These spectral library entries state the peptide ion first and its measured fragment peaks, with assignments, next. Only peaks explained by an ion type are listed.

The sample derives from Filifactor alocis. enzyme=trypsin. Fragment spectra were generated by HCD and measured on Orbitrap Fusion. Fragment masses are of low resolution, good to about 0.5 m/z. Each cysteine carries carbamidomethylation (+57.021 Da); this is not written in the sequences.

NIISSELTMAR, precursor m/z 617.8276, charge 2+
(157.0 7) "y1-H2O+";
(175.1 8) "y1+";
(200.1 94) "a2+";
(228.1 38) "b2+";
(341.1 11) "b3+";
(377.1 6) "y3+";
(404.2 5) "y7++";
(478.4 8) "y4+";
(591.3 8) "y5+";
(627.2 8) "b6-NH3+";
(790.3 8) "y7-NH3+";
(807.4 13) "y7+";
(808.3 6) "y7+ iso1";
(894.3 49) "y8+";
(895.4 32) "y8+ iso1";
(989.4 11) "b9+";
(1007.5 100) "y9+";
(1008.5 43) "y9+ iso1"
Est. probability: 99%